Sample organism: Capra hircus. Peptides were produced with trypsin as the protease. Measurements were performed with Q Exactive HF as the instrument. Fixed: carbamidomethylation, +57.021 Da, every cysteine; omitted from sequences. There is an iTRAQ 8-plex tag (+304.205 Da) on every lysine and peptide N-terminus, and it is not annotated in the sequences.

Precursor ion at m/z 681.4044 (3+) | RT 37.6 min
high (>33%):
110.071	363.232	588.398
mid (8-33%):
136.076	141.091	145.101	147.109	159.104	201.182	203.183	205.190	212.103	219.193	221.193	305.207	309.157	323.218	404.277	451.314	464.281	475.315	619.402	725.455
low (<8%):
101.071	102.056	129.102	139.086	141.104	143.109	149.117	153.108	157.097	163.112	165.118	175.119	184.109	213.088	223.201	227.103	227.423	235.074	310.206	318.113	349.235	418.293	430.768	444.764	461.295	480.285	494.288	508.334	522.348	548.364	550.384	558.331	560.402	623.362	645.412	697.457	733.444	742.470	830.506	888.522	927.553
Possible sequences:
1. VAIHYINPPNPAK (confidence 99%)
Modified residues: only the fixed ones; Formula: C81[13C]14H152N24[15N]2O23; Monoisotopic mass: 2041.1934 Da; Explained intensity: 56%; Source protein: Rae1 protein homolog (RAE1, A0A8C2NXI1); Position in protein: 325-337; Measured neutral mass: 2041.191 Da
Labelled peaks:
* 110.071 = imm. H
* 136.076 = imm. Y
* 184.109 = NP-CO internal
* 212.103 = NP internal
* 309.157 = NPP internal
* 310.206 = y3++
* 363.232 = b4++
* 404.277 = b1+
* 444.764 = b5++
* 451.314 = y1+
* 464.281 = y6++
* 475.315 = b2+
* 522.348 = y2+
* 558.331 = b7++
* 560.402 = a3+
* 588.398 = b3+
* 619.402 = y3+
* 697.457 = a4+
* 725.455 = b4+
* 733.444 = y4+
* 830.506 = y5+
* 888.522 = b5+
* 927.553 = y6+